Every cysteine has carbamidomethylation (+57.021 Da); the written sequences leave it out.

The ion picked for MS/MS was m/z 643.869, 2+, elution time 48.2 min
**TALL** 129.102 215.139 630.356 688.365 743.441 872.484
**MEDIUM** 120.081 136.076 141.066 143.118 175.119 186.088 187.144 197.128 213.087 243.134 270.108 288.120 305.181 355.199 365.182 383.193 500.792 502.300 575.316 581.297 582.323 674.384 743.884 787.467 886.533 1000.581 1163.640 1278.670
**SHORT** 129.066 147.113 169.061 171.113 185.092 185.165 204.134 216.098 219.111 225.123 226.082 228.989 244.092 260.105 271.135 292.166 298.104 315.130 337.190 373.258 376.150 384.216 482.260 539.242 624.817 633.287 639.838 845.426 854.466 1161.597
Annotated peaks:
mz,ion
147.113,y1 +K
204.134,y2 +G
305.181,y3 +T
575.316,y6 +GNV
674.384,y7 +V
787.467,y8 +L
886.533,y9 +V
288.120,b3 +EGT
129.102,y1-H2O
169.061,b2-H2O
270.108,b3-H2O
383.193,b4-H2O
482.260,b5-H2O
Possible peptides:
- EGTLVLVGNVTGK (0.99)
Formula: C56H99N15O19
Explained intensity: 21%
Order not fixed by the main ion series: E1-T3, G8-V10

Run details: Enzyme: trypsin. The instrument was Orbitrap Exploris 480, and the fragmentation method was HCD.